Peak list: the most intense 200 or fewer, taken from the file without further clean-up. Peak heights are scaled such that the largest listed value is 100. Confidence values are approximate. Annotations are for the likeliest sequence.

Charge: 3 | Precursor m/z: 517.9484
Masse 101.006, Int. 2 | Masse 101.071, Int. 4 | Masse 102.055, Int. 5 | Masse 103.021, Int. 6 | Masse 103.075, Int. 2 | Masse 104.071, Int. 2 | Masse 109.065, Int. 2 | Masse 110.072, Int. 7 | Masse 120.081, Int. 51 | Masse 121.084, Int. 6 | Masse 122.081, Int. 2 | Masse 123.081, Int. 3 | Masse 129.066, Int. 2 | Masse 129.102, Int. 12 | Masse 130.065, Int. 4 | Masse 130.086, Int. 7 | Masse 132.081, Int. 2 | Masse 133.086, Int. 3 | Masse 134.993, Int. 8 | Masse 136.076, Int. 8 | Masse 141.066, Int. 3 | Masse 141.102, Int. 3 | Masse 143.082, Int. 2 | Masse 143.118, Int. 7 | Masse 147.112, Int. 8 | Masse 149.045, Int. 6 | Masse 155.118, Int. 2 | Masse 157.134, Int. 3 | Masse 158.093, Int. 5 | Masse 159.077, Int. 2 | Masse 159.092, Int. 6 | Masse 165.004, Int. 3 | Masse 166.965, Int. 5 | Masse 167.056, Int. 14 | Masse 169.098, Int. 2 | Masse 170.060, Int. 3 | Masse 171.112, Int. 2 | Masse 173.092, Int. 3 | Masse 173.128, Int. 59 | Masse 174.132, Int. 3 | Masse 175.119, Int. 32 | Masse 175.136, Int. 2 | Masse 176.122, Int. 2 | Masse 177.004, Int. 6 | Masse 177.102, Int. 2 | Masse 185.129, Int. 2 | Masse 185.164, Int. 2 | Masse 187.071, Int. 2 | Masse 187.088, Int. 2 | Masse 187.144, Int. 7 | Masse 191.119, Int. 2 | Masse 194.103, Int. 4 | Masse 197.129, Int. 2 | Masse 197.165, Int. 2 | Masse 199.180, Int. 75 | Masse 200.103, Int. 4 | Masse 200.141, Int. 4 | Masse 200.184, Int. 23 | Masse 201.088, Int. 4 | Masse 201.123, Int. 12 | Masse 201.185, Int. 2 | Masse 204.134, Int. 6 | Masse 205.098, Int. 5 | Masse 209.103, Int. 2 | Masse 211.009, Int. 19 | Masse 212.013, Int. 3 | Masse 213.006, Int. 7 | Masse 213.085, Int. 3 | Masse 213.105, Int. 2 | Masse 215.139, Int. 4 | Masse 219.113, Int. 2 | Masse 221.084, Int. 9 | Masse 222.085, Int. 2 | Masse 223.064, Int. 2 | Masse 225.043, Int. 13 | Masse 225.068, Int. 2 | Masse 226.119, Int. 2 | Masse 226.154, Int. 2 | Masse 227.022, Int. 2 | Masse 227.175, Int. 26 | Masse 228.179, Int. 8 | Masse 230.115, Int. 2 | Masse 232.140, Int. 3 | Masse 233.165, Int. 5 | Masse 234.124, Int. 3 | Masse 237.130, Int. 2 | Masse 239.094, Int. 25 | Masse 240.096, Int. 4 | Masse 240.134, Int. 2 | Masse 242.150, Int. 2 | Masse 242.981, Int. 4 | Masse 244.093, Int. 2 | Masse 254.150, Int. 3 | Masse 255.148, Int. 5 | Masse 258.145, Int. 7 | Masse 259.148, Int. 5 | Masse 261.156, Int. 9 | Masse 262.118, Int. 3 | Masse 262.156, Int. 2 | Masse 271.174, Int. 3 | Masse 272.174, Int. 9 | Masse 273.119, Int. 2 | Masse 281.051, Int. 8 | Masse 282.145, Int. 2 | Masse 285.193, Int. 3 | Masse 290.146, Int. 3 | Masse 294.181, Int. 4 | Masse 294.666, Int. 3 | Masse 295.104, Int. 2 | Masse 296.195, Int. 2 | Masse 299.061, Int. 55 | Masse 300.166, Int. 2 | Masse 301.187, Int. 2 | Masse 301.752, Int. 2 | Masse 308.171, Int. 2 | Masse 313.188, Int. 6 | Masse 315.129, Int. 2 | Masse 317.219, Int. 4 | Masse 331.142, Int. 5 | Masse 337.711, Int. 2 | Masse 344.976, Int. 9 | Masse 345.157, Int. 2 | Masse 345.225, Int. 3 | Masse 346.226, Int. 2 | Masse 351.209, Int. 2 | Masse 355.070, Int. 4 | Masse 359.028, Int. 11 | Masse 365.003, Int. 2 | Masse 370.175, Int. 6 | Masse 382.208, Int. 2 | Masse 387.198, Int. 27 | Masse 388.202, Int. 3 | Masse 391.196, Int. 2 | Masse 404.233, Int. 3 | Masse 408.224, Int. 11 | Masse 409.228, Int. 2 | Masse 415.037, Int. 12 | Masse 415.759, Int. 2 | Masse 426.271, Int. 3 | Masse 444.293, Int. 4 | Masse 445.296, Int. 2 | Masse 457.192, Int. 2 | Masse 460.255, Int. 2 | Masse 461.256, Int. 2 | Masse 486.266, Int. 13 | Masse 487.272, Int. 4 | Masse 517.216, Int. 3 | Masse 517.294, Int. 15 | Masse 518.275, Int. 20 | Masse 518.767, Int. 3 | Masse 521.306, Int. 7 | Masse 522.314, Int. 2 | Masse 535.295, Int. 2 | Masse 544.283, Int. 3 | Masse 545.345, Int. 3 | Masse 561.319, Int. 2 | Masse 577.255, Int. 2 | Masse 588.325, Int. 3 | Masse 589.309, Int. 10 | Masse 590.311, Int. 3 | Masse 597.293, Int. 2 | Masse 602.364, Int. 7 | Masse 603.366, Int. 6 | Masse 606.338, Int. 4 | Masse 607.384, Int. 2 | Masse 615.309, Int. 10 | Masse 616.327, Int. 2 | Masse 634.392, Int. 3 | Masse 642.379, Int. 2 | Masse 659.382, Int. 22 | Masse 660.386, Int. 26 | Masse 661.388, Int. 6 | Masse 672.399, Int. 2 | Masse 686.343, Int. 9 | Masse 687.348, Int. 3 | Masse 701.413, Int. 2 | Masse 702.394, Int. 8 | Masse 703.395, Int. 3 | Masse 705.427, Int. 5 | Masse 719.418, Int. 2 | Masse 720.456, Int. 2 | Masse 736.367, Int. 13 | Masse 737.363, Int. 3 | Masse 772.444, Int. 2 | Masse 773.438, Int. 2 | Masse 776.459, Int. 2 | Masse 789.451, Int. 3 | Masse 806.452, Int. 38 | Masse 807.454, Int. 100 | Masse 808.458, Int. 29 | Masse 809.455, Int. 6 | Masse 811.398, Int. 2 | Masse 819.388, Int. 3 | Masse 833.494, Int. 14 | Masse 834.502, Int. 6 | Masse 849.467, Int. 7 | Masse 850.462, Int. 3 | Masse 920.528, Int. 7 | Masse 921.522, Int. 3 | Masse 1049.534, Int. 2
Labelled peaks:
120.081 → imm(F)
175.119 → y1
387.198 → y3
486.266 → y4
589.309 → b5-NH3
615.309 → y5
686.343 → y6
702.394 → b6-NH3
110.072 → imm(H)
849.467 → b7-NH3
370.175 → y3-NH3
121.084 → imm(F) M+1
158.093 → y1-NH3
102.055 → imm(E)
101.071 → a1
194.103 → y3²⁺
487.272 → y4 M+1
606.338 → b5
388.202 → y3 M+1
294.666 → b5-H2O²⁺
703.395 → b6-NH3 M+1
687.348 → y6 M+1
590.311 → b5-NH3 M+1
290.146 → y2
588.325 → b5-H2O
176.122 → y1 M+1
719.418 → b6
597.293 → y5-H2O
273.119 → y2-NH3
535.295 → b4
1049.534 → b9-NH3
351.209 → b6-H2O²⁺
242.150 → b2
701.413 → b6-H2O
Best candidate: QIVH[Carbamidomethyl]ALFAEVPDR
Estimated confidence: tentative
Alternatives: [Carbamidomethyl]-QIVHALFAEVPDR - speculative
Neutral mass: 1550.823 Da

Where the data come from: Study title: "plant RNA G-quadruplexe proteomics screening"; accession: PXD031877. Sample origin: Arabidopsis thaliana. Recorded for this sample: material: 7-day-old seedling lysate. Proteins were cut into peptides with trypsin. Measured on Q Exactive HF-X.